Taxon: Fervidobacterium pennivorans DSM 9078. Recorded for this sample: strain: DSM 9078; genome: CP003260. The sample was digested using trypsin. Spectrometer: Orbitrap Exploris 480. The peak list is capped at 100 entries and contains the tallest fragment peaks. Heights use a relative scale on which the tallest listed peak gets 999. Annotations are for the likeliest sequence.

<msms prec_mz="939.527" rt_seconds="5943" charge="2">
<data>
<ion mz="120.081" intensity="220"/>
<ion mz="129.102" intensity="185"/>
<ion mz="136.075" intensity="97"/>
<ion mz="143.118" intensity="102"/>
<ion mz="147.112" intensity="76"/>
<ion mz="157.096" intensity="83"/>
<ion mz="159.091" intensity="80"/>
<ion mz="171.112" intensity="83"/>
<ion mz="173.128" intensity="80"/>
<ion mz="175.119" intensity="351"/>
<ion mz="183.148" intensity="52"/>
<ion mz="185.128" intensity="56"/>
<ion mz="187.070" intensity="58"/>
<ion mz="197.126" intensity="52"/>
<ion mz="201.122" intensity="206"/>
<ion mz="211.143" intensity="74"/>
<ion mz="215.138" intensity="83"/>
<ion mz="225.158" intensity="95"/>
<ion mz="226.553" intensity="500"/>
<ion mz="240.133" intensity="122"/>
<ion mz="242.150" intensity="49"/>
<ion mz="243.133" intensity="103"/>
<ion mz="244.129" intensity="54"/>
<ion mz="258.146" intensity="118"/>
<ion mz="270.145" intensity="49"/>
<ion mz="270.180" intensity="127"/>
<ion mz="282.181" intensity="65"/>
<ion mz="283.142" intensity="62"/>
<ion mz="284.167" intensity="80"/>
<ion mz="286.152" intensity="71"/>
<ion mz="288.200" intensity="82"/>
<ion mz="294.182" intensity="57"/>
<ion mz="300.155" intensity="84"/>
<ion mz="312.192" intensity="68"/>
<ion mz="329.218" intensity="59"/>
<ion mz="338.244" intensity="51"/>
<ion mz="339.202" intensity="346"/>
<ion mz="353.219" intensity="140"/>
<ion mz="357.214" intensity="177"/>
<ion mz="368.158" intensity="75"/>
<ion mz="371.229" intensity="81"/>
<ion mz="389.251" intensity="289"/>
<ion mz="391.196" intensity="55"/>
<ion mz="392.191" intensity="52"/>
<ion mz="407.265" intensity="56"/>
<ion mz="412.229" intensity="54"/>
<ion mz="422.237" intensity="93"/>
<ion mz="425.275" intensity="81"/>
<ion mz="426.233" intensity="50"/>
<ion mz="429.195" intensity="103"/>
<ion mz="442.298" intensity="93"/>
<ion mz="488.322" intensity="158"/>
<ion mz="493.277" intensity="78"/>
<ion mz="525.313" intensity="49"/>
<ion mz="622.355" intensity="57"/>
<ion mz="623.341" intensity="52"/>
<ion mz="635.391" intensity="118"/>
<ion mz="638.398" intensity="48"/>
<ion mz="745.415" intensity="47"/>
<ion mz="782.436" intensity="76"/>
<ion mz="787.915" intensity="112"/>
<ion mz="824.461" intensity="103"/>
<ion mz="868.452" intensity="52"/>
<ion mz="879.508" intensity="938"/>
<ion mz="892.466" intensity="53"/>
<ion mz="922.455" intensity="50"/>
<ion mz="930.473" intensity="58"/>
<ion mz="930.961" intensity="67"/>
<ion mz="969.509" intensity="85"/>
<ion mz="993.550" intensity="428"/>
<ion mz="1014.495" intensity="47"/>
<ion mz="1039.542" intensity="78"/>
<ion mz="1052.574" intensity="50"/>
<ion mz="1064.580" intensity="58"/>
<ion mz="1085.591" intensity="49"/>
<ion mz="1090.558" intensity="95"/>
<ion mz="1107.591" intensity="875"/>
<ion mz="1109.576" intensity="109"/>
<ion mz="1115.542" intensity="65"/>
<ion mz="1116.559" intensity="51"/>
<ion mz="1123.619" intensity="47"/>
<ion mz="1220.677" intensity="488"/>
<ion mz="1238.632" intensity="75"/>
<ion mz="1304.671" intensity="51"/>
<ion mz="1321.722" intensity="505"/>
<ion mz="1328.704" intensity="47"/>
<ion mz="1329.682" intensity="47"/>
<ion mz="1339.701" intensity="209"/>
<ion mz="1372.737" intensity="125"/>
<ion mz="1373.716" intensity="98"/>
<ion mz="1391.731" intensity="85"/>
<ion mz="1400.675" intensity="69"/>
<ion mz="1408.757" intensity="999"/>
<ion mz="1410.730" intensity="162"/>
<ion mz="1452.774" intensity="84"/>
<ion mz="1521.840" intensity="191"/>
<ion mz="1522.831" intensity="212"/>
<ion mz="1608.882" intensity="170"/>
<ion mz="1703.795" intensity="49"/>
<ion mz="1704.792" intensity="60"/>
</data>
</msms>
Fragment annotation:
y1 +R 175.119
y2 +L 288.200
y3 +T 389.251
y4 +V 488.322
y5 +F 635.391
y7 +PF 879.508
y8 +N 993.550
y9 +N 1107.591
y10 +L 1220.677
y11 +T 1321.722
y12 +S 1408.757
y13 +L 1521.840
y14 +S 1608.882
b2 +VG 157.096
b3 +L 270.180
b4 +S 357.214
y9-NH3 1090.558
y12-NH3 1391.731
b4-H2O 339.202
b13-H2O 1372.737
b13-NH3 1373.716
a2 129.102
a4 329.218
internal GL-CO 143.118
internal GL 171.112
internal LS-CO 173.128
internal TL-H2O 197.126
internal LS 201.122
internal TL 215.138
internal GLS-H2O 240.133
internal GLS 258.146
internal GLSL 371.229
immonium F 120.081
y13 isotope 1522.831
Rank 1: VGLSLSTLNNPFFVTLR (confidence 0.99)
Modified residues: none; Chemical formula: C87H140N22O24; Calculated monoisotopic mass: 1877.0411 Da; Explained intensity: 62%; Backbone bonds with an ion: 14 of 16; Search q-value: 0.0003; Protein match: Monosaccharide ABC transporter substrate-binding protein, CUT2 family (Ferpe_0154, H9U9W4); Observed mass: 1877.039 Da; Residues the ladder does not order: V1-G2, P11-F12